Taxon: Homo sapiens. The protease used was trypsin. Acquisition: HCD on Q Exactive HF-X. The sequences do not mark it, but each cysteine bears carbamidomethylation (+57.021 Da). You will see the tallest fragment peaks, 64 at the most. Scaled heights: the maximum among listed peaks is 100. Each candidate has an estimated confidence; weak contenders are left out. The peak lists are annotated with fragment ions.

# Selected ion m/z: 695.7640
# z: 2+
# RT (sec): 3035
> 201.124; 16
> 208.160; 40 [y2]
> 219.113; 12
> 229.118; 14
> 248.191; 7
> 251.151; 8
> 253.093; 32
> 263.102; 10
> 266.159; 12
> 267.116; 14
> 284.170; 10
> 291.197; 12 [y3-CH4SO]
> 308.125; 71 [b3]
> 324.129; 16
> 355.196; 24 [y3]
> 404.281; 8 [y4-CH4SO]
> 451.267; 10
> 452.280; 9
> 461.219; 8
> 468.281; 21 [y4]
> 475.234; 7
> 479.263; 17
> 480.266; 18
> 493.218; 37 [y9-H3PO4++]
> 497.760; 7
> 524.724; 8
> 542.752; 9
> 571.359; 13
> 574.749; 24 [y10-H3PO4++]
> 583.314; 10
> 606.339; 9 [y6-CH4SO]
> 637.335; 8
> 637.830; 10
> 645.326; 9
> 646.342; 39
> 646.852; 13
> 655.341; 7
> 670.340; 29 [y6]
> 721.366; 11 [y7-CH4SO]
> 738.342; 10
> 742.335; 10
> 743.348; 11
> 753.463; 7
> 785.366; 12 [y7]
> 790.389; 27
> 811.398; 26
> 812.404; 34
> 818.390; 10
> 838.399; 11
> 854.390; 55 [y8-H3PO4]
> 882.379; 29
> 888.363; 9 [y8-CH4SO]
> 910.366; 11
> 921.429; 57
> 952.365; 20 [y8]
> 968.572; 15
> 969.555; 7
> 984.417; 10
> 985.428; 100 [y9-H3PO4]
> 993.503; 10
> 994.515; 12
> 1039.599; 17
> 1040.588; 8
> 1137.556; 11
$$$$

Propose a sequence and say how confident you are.
SGYMS[Phospho]DSDLM[Oxidation]GK[Label:2H(4)]
P(correct): 0.99

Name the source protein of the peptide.
Neuron navigator 1 (NAV1, Q8NEY1), residues 387 to 398.

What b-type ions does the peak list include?
b3.